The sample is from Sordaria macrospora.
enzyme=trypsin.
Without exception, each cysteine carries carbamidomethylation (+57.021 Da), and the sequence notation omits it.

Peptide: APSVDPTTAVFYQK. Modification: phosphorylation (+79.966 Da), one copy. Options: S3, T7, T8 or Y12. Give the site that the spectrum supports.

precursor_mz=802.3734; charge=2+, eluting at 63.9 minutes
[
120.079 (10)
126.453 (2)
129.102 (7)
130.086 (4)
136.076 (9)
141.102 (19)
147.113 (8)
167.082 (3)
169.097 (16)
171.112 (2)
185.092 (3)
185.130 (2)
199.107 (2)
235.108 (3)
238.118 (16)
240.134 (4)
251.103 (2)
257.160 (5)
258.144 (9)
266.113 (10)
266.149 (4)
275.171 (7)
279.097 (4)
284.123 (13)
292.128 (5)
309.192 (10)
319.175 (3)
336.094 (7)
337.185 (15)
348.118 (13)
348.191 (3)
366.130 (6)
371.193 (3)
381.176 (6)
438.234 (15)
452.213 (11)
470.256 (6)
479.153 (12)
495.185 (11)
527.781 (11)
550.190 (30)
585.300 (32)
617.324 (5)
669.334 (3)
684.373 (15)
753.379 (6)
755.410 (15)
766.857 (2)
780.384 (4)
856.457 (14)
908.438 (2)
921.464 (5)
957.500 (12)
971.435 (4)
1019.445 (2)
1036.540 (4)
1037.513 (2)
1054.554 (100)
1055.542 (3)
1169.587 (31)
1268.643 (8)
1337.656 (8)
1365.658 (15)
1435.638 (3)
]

The evidence from b5 at 550.190, y9 at 1054.554 and y10 at 1169.587 fits S3 and not T7. Looking at b5 at 550.190, y9 at 1054.554 and y10 at 1169.587, the match is with S3, not with T8. S3, not Y12, is consistent with y4 at 585.300, y9 at 1054.554 and y10 at 1169.587. Site = S3; peptide = APS[+79.9663]VDPTTAVFYQK.

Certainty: almost certain, 99%
Peak identities: 1054.554 = y9, 585.300 = y4, 1169.587 = y10, 550.190 = b5, 141.102 = a2, 169.097 = b2, 238.118 = b3-H3PO4, 337.185 = b4-H3PO4, 684.373 = y5, 755.410 = y6, 438.234 = y3, 856.457 = y7, 957.500 = y8, 479.153 = internal PS[+79.9663]VD, 452.213 = b5-H3PO4, 527.781 = y9 2+, 120.079 = Imm-F, 136.076 = Imm-Y, 258.144 = y2-NH3, 147.113 = y1, 1337.656 = y12-H3PO4, 1268.643 = y11, 129.102 = y1-H2O, 275.171 = y2, 336.094 = b3, 470.256 = y8-H2O 2+, 753.379 = prec-H3PO4 2+, 257.160 = y2-H2O, 617.324 = internal PTTAVF, 921.464 = b10-H3PO4, 292.128 = internal YQ, 130.086 = y1-NH3, 1036.540 = y9-H2O, 371.193 = internal PTTA, 1435.638 = y12, 669.334 = y12-H3PO4 2+, 1037.513 = y9-NH3, 171.112 = internal AV, 766.857 = y13 2+, 1019.445 = b10, 199.107 = internal PT